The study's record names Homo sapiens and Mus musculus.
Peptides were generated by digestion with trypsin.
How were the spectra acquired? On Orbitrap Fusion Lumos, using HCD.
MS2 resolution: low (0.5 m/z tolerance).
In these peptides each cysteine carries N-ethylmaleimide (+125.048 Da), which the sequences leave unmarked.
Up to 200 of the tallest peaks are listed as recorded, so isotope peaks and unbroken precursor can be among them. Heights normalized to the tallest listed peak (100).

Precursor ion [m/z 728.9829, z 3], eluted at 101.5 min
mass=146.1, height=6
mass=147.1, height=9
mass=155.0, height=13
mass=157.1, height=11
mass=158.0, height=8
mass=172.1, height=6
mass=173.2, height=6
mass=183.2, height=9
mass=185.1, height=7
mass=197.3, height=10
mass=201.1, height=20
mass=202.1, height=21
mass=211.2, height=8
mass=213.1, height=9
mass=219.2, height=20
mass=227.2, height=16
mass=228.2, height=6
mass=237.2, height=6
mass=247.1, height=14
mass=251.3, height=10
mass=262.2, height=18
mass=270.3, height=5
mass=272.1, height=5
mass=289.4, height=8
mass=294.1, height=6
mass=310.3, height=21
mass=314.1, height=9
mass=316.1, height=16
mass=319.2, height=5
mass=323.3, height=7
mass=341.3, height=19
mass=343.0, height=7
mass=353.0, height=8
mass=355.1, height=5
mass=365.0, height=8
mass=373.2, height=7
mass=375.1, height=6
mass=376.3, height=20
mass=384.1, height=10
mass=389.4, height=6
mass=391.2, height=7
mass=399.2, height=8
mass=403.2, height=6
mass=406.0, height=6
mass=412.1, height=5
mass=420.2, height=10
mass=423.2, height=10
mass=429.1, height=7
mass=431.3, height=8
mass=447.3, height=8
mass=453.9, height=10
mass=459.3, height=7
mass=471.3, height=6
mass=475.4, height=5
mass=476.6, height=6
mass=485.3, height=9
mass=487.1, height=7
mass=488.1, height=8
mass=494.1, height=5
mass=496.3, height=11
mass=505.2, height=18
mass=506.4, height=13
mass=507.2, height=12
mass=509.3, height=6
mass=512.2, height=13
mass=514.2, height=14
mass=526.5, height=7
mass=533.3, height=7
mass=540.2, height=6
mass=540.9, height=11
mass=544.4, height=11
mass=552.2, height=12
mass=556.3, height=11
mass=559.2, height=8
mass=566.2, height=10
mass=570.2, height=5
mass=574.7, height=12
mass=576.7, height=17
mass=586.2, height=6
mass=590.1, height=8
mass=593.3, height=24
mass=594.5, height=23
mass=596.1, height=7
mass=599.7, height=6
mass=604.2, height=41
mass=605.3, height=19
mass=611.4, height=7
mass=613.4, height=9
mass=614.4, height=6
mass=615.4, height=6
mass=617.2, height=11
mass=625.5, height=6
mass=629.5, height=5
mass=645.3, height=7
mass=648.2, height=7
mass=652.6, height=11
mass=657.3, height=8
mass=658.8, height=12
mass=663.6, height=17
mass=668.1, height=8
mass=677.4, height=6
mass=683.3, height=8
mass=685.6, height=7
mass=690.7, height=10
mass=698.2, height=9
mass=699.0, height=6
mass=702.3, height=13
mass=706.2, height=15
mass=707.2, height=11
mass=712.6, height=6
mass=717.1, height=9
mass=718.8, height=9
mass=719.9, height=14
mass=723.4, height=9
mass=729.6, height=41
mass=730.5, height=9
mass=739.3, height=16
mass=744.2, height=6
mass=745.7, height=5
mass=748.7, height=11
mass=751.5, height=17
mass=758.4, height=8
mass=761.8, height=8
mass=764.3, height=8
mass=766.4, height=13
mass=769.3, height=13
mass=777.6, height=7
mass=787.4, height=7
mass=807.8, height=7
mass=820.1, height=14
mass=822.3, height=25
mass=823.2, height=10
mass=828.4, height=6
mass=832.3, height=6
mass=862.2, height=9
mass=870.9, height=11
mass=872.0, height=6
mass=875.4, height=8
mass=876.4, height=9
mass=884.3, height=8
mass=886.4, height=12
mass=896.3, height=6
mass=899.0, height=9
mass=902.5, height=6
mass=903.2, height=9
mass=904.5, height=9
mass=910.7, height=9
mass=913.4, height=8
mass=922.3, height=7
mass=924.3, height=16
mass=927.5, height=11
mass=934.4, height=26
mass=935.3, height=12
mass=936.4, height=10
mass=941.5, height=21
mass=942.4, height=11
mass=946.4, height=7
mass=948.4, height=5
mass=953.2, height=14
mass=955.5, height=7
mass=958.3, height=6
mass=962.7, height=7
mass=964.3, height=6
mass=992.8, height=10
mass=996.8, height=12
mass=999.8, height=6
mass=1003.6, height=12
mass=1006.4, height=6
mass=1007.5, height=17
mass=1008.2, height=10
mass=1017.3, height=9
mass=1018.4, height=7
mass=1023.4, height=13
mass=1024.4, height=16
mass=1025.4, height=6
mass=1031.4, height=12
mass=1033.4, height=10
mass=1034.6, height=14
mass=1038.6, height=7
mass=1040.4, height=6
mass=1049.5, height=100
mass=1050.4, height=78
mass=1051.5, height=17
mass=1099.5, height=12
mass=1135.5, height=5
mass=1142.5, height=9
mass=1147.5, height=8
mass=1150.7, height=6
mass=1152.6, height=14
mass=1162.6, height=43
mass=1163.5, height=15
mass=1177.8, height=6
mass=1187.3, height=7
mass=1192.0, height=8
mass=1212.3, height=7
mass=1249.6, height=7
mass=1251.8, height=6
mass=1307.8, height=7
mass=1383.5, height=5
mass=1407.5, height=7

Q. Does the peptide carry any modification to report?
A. Yes. Reportable: oxidation on M1.

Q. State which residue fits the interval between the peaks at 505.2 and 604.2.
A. Observed 99.0, residue mass 99.1, matched to valine (V).

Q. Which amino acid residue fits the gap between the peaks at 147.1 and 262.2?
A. They sit 115.1 apart, and that matches aspartate (D) (residue mass 115.0).

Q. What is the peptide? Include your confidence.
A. M[+15.9949]VEEVFSNAIDCLSDEDK (confidence 0.99)

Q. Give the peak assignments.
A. 147.1 y1, 219.2 a2, 247.1 b2, 262.2 y2, 373.2 y3-H2O, 391.2 y3, 505.2 b4, 593.3 y5, 604.2 b5, 605.3 b5 iso1, 934.4 y7, 935.3 y7 iso1, 1023.4 b9, 1049.5 y8, 1050.4 y8 iso1, 1162.6 y9, 1163.5 y9 iso1, 1251.8 b11

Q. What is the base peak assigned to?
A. m/z 1049.5 is due to y8, that is, the last 8 residues (DCLSDEDK), charge 1+.

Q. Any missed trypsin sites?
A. There are none.

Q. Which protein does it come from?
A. Exosome RNA helicase MTR4 (MTREX, P42285, Homo sapiens), residues 419 to 436.

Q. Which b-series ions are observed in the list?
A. b2, b4, b5, b9 and b11.